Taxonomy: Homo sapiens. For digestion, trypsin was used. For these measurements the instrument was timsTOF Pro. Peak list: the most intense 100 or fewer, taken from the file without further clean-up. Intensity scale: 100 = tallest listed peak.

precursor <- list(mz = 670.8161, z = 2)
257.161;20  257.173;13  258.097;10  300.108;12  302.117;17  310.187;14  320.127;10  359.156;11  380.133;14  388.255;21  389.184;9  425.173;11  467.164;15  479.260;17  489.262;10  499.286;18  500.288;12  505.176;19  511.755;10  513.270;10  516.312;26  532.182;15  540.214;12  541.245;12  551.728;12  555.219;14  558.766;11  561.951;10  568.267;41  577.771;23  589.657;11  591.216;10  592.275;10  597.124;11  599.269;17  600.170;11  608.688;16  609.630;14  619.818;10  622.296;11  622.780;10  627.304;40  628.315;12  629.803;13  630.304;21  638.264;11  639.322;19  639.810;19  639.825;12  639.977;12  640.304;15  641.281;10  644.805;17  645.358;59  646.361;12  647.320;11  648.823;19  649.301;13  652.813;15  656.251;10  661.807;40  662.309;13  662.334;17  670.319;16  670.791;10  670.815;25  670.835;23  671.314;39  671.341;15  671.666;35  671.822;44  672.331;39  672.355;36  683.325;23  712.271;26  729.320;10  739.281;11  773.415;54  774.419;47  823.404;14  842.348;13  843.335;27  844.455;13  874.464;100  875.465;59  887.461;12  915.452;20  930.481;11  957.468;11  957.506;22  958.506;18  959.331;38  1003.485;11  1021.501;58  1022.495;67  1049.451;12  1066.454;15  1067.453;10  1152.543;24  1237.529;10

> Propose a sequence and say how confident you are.
STMM[Oxidation]TQEQIQK (confidence 0.99)

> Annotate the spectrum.
- 257.161: y2-H2O
- 302.117: b3-H2O
- 320.127: b3
- 359.156: int(TQE)
- 380.133: int(TMM[Oxidation])
- 388.255: y3
- 467.164: b4
- 499.286: y4-NH3
- 500.288: y4-NH3 iso1
- 516.312: y4
- 568.267: y9-NH3++
- 627.304: y10++
- 645.358: y5
- 646.361: y5 iso1
- 661.807: precursor-H2O++
- 662.309: precursor-H2O++ iso1
- 670.815: precursor++
- 671.314: precursor++ iso1
- 671.822: precursor++ iso2
- 773.415: y6
- 774.419: y6 iso1
- 874.464: y7
- 875.465: y7 iso1
- 957.506: y8-CH4SO
- 958.506: y8-CH4SO iso1
- 1003.485: y8-H2O
- 1021.501: y8
- 1066.454: b9
- 1067.453: b9 iso1
- 1152.543: y9

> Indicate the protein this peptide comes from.
Unconventional myosin-VI (MYO6, Q9UM54), residues 887 to 897.

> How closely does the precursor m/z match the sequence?
The calculated m/z comes out at 670.8129, for an error of +4.8 ppm.

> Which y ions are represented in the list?
y3, y4, y5, y6, y7, y8, y9 and y10.

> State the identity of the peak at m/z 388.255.
The ion observed at m/z 388.255 is y3. It represents the last 3 residues (IQK), charge 1+.